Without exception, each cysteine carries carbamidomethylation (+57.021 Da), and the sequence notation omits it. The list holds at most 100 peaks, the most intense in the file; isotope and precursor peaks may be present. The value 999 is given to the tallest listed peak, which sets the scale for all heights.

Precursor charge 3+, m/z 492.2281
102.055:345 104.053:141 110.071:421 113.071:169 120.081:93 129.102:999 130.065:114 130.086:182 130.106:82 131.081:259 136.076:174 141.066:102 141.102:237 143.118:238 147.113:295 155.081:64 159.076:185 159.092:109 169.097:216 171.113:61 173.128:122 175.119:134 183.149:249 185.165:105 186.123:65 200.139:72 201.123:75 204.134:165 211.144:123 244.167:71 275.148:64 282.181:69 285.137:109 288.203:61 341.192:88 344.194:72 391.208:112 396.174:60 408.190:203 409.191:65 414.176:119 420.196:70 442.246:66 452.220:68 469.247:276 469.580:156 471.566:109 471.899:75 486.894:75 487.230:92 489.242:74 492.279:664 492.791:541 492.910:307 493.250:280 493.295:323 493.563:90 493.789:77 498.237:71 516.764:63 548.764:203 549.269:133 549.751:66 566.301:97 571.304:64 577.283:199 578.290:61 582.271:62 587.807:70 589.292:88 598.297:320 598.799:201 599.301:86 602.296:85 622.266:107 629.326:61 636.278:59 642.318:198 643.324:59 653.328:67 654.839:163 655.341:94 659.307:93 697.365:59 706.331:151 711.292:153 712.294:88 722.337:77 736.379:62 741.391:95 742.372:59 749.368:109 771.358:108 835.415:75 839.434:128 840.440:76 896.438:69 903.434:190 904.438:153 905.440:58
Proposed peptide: GTEFHPGNNIGM[Oxidation]GK
Chance of being right: 90%
Modified residues: oxidation on M12
Matched intensity: 31%
Bond coverage: 5 of 13
Neutral mass: 1473.662 Da
Order not shown by the fragments: G1-T2, E3-H5, P6-I10, G11-M12
Fragment annotation:
* 102.055 = E immonium
* 104.053 = M immonium
* 110.071 = H immonium
* 120.081 = F immonium
* 129.102 = y(1)-H2O+
* 130.086 = y(1)-NH3+
* 130.106 = y(1)-H2O+ isotope
* 131.081 = a(2)+
* 141.066 = b(2)-H2O+
* 147.113 = y(1)+
* 159.076 = b(2)+
* 186.123 = y(2)-H2O+
* 204.134 = y(2)+
* 344.194 = y(4)-CH4SO+
* 408.190 = y(4)+
* 409.191 = y(4)+ isotope
* 414.176 = internal EFH
* 452.220 = y(9)++
* 636.278 = b(12)++
* 839.434 = y(9)-CH4SO+
* 840.440 = y(9)-CH4SO+ isotope
* 903.434 = y(9)+
* 904.438 = y(9)+ isotope
* 905.440 = y(9)+ 2nd isotope

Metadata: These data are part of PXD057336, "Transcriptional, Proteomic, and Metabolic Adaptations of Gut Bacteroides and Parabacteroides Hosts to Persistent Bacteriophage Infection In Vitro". Digest: trypsin. The mass spectrometer used was Orbitrap Exploris 480, with HCD as the fragmentation method.